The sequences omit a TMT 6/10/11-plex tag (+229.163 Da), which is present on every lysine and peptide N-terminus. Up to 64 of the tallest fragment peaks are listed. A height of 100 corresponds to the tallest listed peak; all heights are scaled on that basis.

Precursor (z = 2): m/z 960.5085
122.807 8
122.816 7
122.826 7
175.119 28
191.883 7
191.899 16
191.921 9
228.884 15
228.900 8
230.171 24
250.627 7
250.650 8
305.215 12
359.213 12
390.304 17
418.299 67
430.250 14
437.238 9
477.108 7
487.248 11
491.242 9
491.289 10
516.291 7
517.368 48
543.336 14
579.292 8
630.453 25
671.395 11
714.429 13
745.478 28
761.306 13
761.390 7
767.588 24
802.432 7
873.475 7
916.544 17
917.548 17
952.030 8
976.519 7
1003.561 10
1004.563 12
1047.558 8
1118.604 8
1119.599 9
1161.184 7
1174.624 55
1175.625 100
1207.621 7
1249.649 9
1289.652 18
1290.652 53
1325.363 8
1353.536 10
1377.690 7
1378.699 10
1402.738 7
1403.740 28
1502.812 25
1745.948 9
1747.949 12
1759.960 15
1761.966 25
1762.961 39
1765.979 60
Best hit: EALQMAAFDVVAQAAR - very likely
Molecular formula: C81[13C]4H139N22[15N]O25S
Explained intensity: 17%
Backbone bonds with an ion: 10 of 15
Protein match: Adenosine deaminase (add, A0AAP8J0Z3)
Protein positions: 76-91
Protein's organism: Lacticaseibacillus rhamnosus
Fragment ions: 175.119 = y1+; 516.291 = y5+; 714.429 = y7+; 976.519 = y9+; 1047.558 = y10+; 1118.604 = y11+; 1249.649 = y12+; 1377.690 = y13+; 359.213 = b1+; 430.250 = b2+; 543.336 = b3+; 671.395 = b4+; 802.432 = b5+; 873.475 = b6+; 230.171 = tag ion; 1119.599 = y11+ isotope; 1378.699 = y13+ isotope

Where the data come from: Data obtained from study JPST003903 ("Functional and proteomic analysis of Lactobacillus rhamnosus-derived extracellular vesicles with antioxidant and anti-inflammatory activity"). This one is from Lacticaseibacillus rhamnosus. Sample details: strain: BS-Pro-8 (KCTC 15876BP); material: bacterial vesicles (extracellular vesicles and cell-derived vesicles, pooled); method: TMT 6-plex, nano-LC C18, Orbitrap Exploris 480; tmt channels: extracellular vesicles and cell-derived vesicles. Proteolysis: trypsin. Peptide fragmentation: HCD.